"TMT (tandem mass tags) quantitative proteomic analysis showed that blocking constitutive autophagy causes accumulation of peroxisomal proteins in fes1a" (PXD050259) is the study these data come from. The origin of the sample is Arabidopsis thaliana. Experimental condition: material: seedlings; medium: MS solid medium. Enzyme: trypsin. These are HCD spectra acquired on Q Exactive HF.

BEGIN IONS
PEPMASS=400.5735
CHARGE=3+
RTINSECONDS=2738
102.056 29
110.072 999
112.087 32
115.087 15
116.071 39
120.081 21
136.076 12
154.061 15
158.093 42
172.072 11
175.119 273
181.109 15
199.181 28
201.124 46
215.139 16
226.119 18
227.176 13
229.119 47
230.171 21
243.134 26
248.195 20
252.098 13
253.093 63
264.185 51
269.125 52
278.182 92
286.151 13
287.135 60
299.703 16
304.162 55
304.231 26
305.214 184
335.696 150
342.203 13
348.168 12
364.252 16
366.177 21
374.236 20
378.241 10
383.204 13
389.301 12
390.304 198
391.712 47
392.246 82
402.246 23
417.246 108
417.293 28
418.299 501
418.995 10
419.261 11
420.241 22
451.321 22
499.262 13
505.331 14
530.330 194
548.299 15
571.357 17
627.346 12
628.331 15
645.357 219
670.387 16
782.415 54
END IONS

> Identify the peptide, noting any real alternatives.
{"[+304.2071]-LHDLIER": "99%"}

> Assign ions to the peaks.
imm. E (102.056), imm. H (110.072), imm. R-NH3 (112.087), y1-NH3+ (158.093), y1+ (175.119), int. LI-CO (199.181), int. DL-CO (201.124), int. IE-CO (215.139), int. LI (227.176), int. DL (229.119), int. IE (243.134), int. HD (253.093), b2++ (278.182), y2-H2O+ (286.151), y2-NH3+ (287.135), y2+ (304.162), cleaved tag (305.214), b3++ (335.696), int. DLI (342.203), int. HDL (366.177), a1+ (390.304), y6++ (391.712), y3+ (417.246), b1+ (418.299), y4+ (530.330), y5-H2O+ (627.346), y5-NH3+ (628.331), y5+ (645.357), b3+ (670.387), y6+ (782.415)

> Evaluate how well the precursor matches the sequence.
-0.7 ppm, based on a calculated m/z of 400.5738.

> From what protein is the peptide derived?
Oxalate--CoA ligase (AAE3, Q9SMT7), residues 36 to 42 (other genes whose proteins hold it: 2).